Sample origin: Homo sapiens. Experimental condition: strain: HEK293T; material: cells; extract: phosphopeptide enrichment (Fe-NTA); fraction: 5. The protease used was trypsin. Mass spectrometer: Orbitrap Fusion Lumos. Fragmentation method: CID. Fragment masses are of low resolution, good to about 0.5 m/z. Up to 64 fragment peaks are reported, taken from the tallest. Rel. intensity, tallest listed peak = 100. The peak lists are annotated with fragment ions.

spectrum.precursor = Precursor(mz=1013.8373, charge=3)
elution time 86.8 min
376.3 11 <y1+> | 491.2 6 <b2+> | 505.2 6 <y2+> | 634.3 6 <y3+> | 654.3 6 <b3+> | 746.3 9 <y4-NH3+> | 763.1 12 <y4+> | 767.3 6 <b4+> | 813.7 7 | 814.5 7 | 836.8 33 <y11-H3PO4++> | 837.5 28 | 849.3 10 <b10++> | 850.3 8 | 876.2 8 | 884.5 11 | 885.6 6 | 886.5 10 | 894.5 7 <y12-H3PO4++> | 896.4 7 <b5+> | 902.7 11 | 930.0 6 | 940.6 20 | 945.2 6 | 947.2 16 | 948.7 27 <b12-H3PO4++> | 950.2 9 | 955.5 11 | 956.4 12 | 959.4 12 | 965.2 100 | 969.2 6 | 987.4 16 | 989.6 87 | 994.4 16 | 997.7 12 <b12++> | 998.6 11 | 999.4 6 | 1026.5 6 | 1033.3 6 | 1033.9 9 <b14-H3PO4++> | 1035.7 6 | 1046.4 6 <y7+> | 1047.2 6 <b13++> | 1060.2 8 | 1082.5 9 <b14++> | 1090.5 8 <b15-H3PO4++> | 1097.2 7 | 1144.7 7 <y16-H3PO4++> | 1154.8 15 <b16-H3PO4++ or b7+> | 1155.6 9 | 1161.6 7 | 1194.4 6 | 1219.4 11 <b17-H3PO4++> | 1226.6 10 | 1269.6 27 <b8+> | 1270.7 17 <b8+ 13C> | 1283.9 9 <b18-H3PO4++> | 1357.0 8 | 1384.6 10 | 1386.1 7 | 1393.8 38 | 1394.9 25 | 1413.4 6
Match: [+229.1629]-NFYLEEEDK[+229.1629]AS[+79.9663]EVAIEEEK[+229.1629]
Confidence in the match: very strong, 99%
Modified residues: a TMT 6/10/11-plex tag on the N-terminus, a TMT 6/10/11-plex tag on K9, phosphorylation on S11 and a TMT 6/10/11-plex tag on K19
Chemical formula: C123[13C]12H211N25[15N]3O48P
Precursor mass error: -2.7 ppm
Neutral mass: 3038.490 Da
Order taken from the database: N1-F2, E6-D8, K9-A10, S11-E12